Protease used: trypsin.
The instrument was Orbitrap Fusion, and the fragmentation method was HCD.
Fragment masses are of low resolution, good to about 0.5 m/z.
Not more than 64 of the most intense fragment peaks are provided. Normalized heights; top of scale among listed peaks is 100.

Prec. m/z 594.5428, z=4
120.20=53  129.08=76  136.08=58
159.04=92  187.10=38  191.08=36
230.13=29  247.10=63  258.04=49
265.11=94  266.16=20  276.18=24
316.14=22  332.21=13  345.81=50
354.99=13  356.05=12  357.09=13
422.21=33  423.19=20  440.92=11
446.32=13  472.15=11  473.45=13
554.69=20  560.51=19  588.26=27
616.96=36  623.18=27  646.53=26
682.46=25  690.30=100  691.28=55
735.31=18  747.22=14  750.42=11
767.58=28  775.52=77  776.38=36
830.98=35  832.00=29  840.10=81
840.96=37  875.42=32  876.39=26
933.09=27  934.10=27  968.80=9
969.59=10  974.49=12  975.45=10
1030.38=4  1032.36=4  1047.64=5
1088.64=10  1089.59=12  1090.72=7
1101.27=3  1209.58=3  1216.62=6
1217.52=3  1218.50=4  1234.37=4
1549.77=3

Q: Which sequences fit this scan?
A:
* EYFAWEGEFKNVGKPFNQGK	0.99

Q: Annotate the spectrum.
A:
690.30: y6
265.11: a2
159.04: immonium W
840.10: y15++
775.52: y14++
129.08: y1-H2O
136.08: immonium Y
691.28: y6 iso1
120.20: immonium F
345.81: y6++
422.21: b3-H2O
875.42: y8
933.09: y16++
682.46: y12++
560.51: y15+++
747.22: y13++
446.32: y4
332.21: y3
974.49: y9
1088.64: y10
975.45: y9 iso1
968.80: y17++
1216.62: y11
1549.77: y14
1217.52: y11 iso1

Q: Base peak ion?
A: It is y6 at m/z 690.30: the last 6 residues (PFNQGK), charge 1+.